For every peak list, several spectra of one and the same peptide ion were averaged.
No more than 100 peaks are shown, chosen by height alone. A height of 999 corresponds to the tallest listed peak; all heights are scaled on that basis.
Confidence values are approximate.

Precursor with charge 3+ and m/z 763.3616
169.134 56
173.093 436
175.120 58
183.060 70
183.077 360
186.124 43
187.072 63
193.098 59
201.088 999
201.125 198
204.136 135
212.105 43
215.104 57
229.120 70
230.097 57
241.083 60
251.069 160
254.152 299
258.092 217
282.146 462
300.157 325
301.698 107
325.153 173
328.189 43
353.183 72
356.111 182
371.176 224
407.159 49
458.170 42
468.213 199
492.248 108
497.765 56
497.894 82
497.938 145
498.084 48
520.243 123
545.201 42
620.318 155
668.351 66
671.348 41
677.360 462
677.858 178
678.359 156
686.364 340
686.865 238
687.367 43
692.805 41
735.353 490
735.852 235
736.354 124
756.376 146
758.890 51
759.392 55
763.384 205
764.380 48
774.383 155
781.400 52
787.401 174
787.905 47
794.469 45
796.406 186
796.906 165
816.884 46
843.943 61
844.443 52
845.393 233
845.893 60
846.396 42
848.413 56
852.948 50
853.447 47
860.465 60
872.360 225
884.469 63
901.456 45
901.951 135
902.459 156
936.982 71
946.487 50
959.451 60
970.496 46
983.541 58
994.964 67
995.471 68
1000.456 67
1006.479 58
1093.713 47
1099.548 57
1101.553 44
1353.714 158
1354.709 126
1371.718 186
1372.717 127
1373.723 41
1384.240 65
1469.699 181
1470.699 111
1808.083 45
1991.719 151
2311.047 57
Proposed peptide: EAVADIGYPC[+57.0215]IVKPVMSS[+79.9663]SGK, low, 40% / EAVADIGYPC[+57.0215]IVKPVMSSS[+79.9663]GK, very low, 30% / EAVADIGYPC[+57.0215]IVKPVMS[+79.9663]SSGK, very low, 30%
The site of the modification is ambiguous.
Source protein: Formate-dependent phosphoribosylglycinamide formyltransferase (purT, P33221)
Assignments for the first candidate: b2 = 201.088; y13^2 = 735.353; b3-H2O = 282.146; a2 = 173.093; b2-H2O = 183.077; y13-H3PO4^2 = 686.364; b3 = 300.157; y13-H3PO4^2+i = 686.865; y13^2+i = 735.852; y15^2 = 845.393; y8 = 872.360; PC[+57.0215]I internal = 371.176; PC[+57.0215] internal = 258.092; b5-H2O = 468.213; DI-CO internal = 201.125; y13-H3PO4 = 1371.718; y15-H3PO4^2 = 796.406; y13 = 1469.699; y15-H3PO4^2+i = 796.906; y16^2+i = 902.459; y8-H3PO4 = 774.383; y2 = 204.136; y16^2 = 901.951; y13-H3PO4+i = 1372.717; y13^2+2i = 736.354; y13+i = 1470.699; b4-H2O = 353.183; DI internal = 229.120; y18^2+i = 995.471; y18^2 = 994.964; y9 = 1000.456; AD internal = 187.072; y15^2+i = 845.893; y17^2 = 959.451; PC[+57.0215]-CO internal = 230.097; y16-H3PO4^2 = 852.948; y16-H3PO4^2+i = 853.447; y14^2 = 816.884; y2-H2O = 186.124; y13-H3PO4^2+2i = 687.367; y5 = 545.201; y4 = 458.170; y15^2+2i = 846.396; y13-H3PO4+2i = 1373.723

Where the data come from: Species: Escherichia coli. The fragmentation method was HCD.